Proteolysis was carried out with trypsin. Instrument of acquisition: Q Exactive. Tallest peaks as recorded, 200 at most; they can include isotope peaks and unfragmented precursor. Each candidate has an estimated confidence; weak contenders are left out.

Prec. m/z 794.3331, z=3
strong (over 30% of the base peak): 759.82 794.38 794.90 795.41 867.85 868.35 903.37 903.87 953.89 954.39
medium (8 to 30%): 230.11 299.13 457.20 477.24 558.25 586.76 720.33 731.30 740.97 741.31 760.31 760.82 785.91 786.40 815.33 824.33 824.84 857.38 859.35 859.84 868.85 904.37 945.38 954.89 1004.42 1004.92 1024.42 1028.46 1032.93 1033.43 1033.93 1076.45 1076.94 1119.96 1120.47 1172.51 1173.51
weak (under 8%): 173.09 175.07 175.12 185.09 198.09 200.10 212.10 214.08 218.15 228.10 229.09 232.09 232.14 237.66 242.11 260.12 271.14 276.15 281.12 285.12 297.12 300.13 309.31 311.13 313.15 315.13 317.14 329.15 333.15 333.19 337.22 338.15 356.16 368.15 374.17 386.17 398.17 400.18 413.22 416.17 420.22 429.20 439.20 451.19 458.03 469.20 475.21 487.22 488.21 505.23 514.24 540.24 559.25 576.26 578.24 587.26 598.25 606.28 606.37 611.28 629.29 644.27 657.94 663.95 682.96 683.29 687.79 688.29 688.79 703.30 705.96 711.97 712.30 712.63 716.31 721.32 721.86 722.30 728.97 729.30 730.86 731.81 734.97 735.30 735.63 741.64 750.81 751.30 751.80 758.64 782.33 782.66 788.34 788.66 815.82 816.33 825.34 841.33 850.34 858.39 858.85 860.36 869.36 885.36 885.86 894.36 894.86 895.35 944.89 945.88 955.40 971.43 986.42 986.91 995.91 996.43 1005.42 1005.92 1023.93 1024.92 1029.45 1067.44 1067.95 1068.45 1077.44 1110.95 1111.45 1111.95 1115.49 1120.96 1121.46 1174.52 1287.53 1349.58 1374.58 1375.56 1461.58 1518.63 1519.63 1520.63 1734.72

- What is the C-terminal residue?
  It is arginine (R).

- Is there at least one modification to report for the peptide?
  Modifications to report: none.

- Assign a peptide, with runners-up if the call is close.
  AASSGTTASEGSSDGSGNHNEGSTGR (0.99)

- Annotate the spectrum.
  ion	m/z
int(TA)	173.09
int(SS)	175.07
y1	175.12
b3-H2O	212.10
int(SSG-H2O)	214.08
b3	230.11
int(SSG)	232.09
y2	232.14
int(GTT-H2O)	242.11
int(GTT)	260.12
b4-H2O	299.13
b4	317.14
y3	333.19
b5-H2O	356.16
b5	374.17
y4	420.22
y8++	429.20
b6-H2O	457.20
b6	475.21
y5	477.24
y11++	558.25
b7	576.26
y12-NH3++	578.24
y12++	586.76
y12++ isotope	587.26
y6	606.28
b8-H2O	629.29
y13++	644.27
y14++	687.79
y14++ isotope	688.29
y14++ 2nd isotope	688.79
y7-NH3	703.30
b9-H2O	716.31
y7	720.33
y15-H2O++	722.30
y15++	731.30
y15++ isotope	731.81
y16-H2O++	750.81
y16-NH3++	751.30
y16-NH3++ isotope	751.80
y16++	759.82
y16++ isotope	760.31
y16++ 2nd isotope	760.82
parent-NH3+++	788.66
y17-H2O++	815.33
y17-H2O++ isotope	815.82
y17-H2O++ 2nd isotope	816.33
y17++	824.33
y17++ isotope	824.84
y17++ 2nd isotope	825.34
y8	857.38
y8 isotope	858.39
y18-H2O++	858.85
y18-NH3++	859.35
y18++	867.85
y18++ isotope	868.35
y18++ 2nd isotope	868.85
y18++ 3rd isotope	869.36
y19-H2O++	894.36
y19-H2O++ isotope	894.86
y19-H2O++ 2nd isotope	895.35
y19++	903.37
y19++ isotope	903.87
y19++ 2nd isotope	904.37
y20-H2O++	944.89
y20-NH3++	945.38
y20-NH3++ isotope	945.88
y20++	953.89
y20++ isotope	954.39
y20++ 2nd isotope	954.89
y9	971.43
y21-NH3++	995.91
y21++	1004.42
y21++ isotope	1004.92
y21++ 2nd isotope	1005.42
y21++ 3rd isotope	1005.92
y22-H2O++	1023.93
y10	1028.46
y10 isotope	1029.45
y22++	1032.93
y22++ isotope	1033.43
y22++ 2nd isotope	1033.93
y23-H2O++	1067.44
y23-H2O++ isotope	1067.95
y23-H2O++ 2nd isotope	1068.45
y23++	1076.45
y23++ isotope	1076.94
y23++ 2nd isotope	1077.44
y24-H2O++	1110.95
y24-H2O++ isotope	1111.45
y24-H2O++ 2nd isotope	1111.95
y11	1115.49
y24++	1119.96
y24++ isotope	1120.47
y12	1172.51
y12 isotope	1173.51
y12 2nd isotope	1174.52
y13	1287.53
y14	1374.58
y16	1518.63
y16 isotope	1519.63
y16 2nd isotope	1520.63

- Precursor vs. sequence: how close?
  Using the theoretical m/z of 794.3326, one obtains an error of +0.6 ppm.

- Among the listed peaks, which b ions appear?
  b3, b4, b5, b6 and b7.

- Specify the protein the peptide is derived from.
  Trinucleotide repeat-containing gene 6C protein (TNRC6C, Q9HCJ0, Homo sapiens), residues 598 to 623.